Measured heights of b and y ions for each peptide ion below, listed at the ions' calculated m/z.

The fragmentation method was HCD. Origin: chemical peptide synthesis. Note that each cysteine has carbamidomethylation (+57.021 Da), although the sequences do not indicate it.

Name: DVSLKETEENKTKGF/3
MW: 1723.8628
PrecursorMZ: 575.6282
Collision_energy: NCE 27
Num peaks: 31
166.086 93 y1
215.103 245 b2
223.108 71 y2
290.676 13 y5²⁺
302.135 75 b3
347.698 171 y6²⁺
351.203 36 y3
412.219 57 y7²⁺
415.219 10 b4
452.250 81 y4
476.740 10 y8²⁺
527.264 63 y9²⁺
580.345 51 y5
591.786 76 y10²⁺
637.317 10 b11²⁺
655.833 251 y11²⁺
672.356 32 b6
687.841 16 b12²⁺
694.388 68 y6
712.375 124 y12²⁺
751.888 64 b13²⁺
755.891 999 y13²⁺
773.404 16 b7
780.399 66 b14²⁺
805.425 19 y14²⁺
823.431 48 y7
902.447 37 b8
952.473 8 y8
1031.489 24 b9
1053.521 18 y9
1182.564 19 y10

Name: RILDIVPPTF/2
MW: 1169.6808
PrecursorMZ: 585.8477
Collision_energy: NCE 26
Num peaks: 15
166.086 35 y1
267.134 7 y2
355.732 17 b6²⁺
364.187 34 y3
383.277 3 b3
404.258 31 b7²⁺
452.784 4 b8²⁺
461.239 725 y4
498.303 19 b4
503.308 6 b9²⁺
560.308 10 y5
611.388 60 b5
710.456 999 b6
807.509 16 b7
1005.609 36 b9

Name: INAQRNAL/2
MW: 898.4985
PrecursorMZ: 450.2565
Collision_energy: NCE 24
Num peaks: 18
132.102 98 y1
203.139 55 y2
228.134 505 b2
292.169 3 b5²⁺
299.171 114 b3
301.174 4 y5²⁺
317.182 12 y3
336.693 40 y6²⁺
349.191 65 b6²⁺
384.709 278 b7²⁺
393.714 103 y7²⁺
473.283 138 y4
583.331 36 b5
601.342 239 y5
672.379 999 y6
697.374 61 b6
768.411 103 b7
786.422 611 y7

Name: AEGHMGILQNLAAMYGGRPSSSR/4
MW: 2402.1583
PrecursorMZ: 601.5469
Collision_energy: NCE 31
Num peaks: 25
175.119 27 y1
201.087 14 b2
348.660 8 b7²⁺
395.167 18 b4
402.210 56 y8²⁺
405.202 14 b8²⁺
469.232 43 b9²⁺
483.741 139 y9²⁺
526.253 72 b10²⁺
533.268 42 y5
549.261 192 y10²⁺
582.795 40 b11²⁺
583.229 34 b6
584.780 564 y11²⁺
618.314 8 b12²⁺
620.299 999 y12²⁺
676.841 181 y13²⁺
696.313 187 b7
733.862 289 y14²⁺
797.891 57 y15²⁺
809.397 111 b8
854.433 5 y16²⁺
937.456 61 b9
939.486 11 y18²⁺
1051.499 92 b10

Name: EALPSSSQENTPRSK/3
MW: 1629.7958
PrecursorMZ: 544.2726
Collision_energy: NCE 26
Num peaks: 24
147.113 2 y1
201.087 117 b2
234.145 1 y2
244.153 1 y4²⁺
294.677 2 y5²⁺
314.171 32 b3
351.698 3 y6²⁺
411.224 1 b4
416.220 1 y7²⁺
480.249 5 y8²⁺
487.299 18 y4
523.765 15 y9²⁺
567.281 44 y10²⁺
588.346 6 y5
610.797 104 y11²⁺
659.323 999 y12²⁺
702.389 7 y6
715.865 69 y13²⁺
751.384 9 y14²⁺
831.432 5 y7
959.490 2 y8
1046.522 2 y9
1133.555 3 y10
1220.587 1 y11

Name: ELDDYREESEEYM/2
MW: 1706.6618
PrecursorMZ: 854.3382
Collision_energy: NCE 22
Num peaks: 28
150.058 281 y1
243.134 86 b2
313.122 999 y2
358.161 27 b3
442.164 99 y3
473.188 35 b4
569.238 17 b9²⁺
571.207 38 y4
618.248 17 y9²⁺
633.760 131 b10²⁺
636.251 23 b5
658.239 55 y5
698.281 856 b11²⁺
733.275 9 y11²⁺
779.813 385 b12²⁺
787.281 12 y6
792.352 52 b6
916.324 17 y7
921.395 46 b7
1050.438 158 b8
1072.425 42 y8
1137.469 102 b9
1235.489 48 y9
1266.512 235 b10
1350.515 32 y10
1395.555 754 b11
1465.542 77 y11
1558.618 76 b12

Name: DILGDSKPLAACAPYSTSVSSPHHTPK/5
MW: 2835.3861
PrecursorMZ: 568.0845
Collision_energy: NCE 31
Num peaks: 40
147.113 132 y1
229.118 999 b2
244.166 394 y2
310.169 27 y5²⁺
342.202 208 b3
345.213 149 y3
358.696 80 y6²⁺
399.224 39 b4
402.212 40 y7²⁺
445.728 177 y8²⁺
482.272 102 y4
495.262 123 y9²⁺
505.779 52 b10²⁺
508.920 832 y14³⁺
514.251 51 b5
532.599 60 y15³⁺
538.778 345 y10²⁺
541.298 55 b11²⁺
589.302 296 y11²⁺
619.331 38 y5
621.313 61 b12²⁺
632.818 708 y12²⁺
705.358 132 b14²⁺
714.349 382 y13²⁺
716.384 266 y6
729.378 58 b7
762.876 969 y14²⁺
798.394 147 y15²⁺
803.416 167 y7
832.404 54 y24³⁺
878.410 36 y16²⁺
890.448 338 y8
989.516 92 y9
1010.552 40 b10
1054.515 46 y20²⁺
1076.548 80 y10
1081.589 43 b11
1177.596 42 y11
1246.597 30 b24²⁺
1264.628 70 y12

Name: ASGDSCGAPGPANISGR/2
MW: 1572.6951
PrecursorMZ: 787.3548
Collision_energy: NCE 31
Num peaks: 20
159.076 17 b2
175.119 16 y1
216.098 10 b3
232.140 30 y2
319.172 68 y3
331.125 38 b4
418.157 23 b5
432.257 25 y4
434.735 60 y9²⁺
546.299 25 y5
578.188 11 b6
635.209 30 b7
706.246 87 b8
714.389 50 y7
771.411 56 y8
868.464 999 y9
939.501 51 y10
996.522 143 y11
1156.553 44 y12
1243.585 28 y13

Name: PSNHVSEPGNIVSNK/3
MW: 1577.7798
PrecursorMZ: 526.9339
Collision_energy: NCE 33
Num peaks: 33
147.113 136 y1
185.092 30 b2
218.601 124 b4²⁺
261.156 220 y2
268.135 259 b5²⁺
280.674 33 y5²⁺
299.135 70 b3
311.651 364 b6²⁺
348.188 681 y3
376.172 373 b7²⁺
414.732 999 y8²⁺
424.698 169 b8²⁺
436.194 696 b4
447.256 913 y4
453.209 173 b9²⁺
510.231 340 b10²⁺
535.262 390 b5
560.340 312 y5
566.773 102 b11²⁺
622.294 172 b6
640.833 19 y12²⁺
659.823 14 b13²⁺
674.383 270 y6
731.405 410 y7
741.371 75 y14²⁺
751.337 616 b7
828.457 688 y8
905.411 137 b9
957.500 44 y9
1019.454 275 b10
1044.532 145 y10
1132.538 30 b11
1143.600 22 y11

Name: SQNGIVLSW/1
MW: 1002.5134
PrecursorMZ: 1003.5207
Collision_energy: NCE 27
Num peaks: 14
205.097 116 y1
216.098 217 b2
292.129 412 y2
330.141 119 b3
387.162 675 b4
405.213 103 y3
500.246 999 b5
504.282 241 y4
599.315 933 b6
617.366 26 y5
674.387 29 y6
712.399 591 b7
788.430 72 y7
799.431 409 b8

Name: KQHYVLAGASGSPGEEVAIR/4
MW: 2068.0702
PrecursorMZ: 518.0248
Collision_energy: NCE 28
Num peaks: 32
175.119 161 y1
229.658 52 y4²⁺
279.145 17 b4²⁺
288.203 194 y2
328.679 80 b5²⁺
359.240 673 y3
385.221 118 b6²⁺
394.220 31 b3
420.740 121 b7²⁺
435.738 999 y8²⁺
449.251 116 b8²⁺
458.309 578 y4
479.254 20 y9²⁺
484.769 227 b9²⁺
528.285 117 b10²⁺
551.280 20 y11²⁺
556.796 227 b11²⁺
557.283 149 b4
587.351 628 y5
600.312 412 b12²⁺
656.352 150 b5
677.349 197 b14²⁺
716.394 209 y6
741.870 161 b15²⁺
769.436 89 b6
773.415 490 y7
806.392 123 b16²⁺
840.473 98 b7
870.468 267 y8
968.531 78 b9
1112.585 26 b11
1199.617 90 b12

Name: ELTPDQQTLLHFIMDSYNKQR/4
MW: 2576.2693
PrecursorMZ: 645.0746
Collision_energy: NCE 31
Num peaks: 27
175.119 62 y1
243.134 25 b2
344.182 120 b3
398.209 93 y6²⁺
431.272 26 y3
521.243 27 y8²⁺
545.315 49 y4
577.785 28 y9²⁺
589.307 30 y14³⁺
651.319 78 y10²⁺
674.679 25 y16³⁺
708.379 48 y5
712.364 46 b12²⁺
713.021 91 y17³⁺
719.848 116 y11²⁺
745.372 999 y18³⁺
776.390 88 y12²⁺
795.411 73 y6
832.932 57 y13²⁺
883.456 102 y14²⁺
910.438 72 y7
947.486 80 y15²⁺
1011.515 33 y16²⁺
1041.478 77 y8
1069.028 106 y17²⁺
1154.562 75 y9
1301.631 32 y10

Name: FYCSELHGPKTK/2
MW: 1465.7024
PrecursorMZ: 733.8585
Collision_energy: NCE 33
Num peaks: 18
147.113 182 y1
248.160 322 y2
311.139 454 b2
376.255 40 y3
471.170 265 b3
473.308 338 y4
530.330 904 y5
578.793 499 y10²⁺
660.324 536 y11²⁺
667.389 614 y6
780.473 377 y7
800.328 38 b6
937.387 143 b7
994.409 149 b8
996.547 724 y9
1156.578 999 y10
1219.556 60 b10
1319.641 53 y11

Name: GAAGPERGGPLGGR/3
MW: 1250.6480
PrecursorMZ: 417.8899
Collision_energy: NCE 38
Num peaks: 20
129.066 606 b2
175.119 234 y1
200.103 88 b3
232.140 42 y2
250.153 33 y5²⁺
257.124 23 b4
289.162 357 y3
307.174 3 y7²⁺
385.225 262 y8²⁺
402.246 147 y4
449.746 208 y9²⁺
498.273 542 y10²⁺
499.299 143 y5
510.765 3 b12²⁺
526.783 999 y11²⁺
556.320 117 y6
562.302 756 y12²⁺
597.821 5 y13²⁺
613.342 420 y7
696.342 6 b8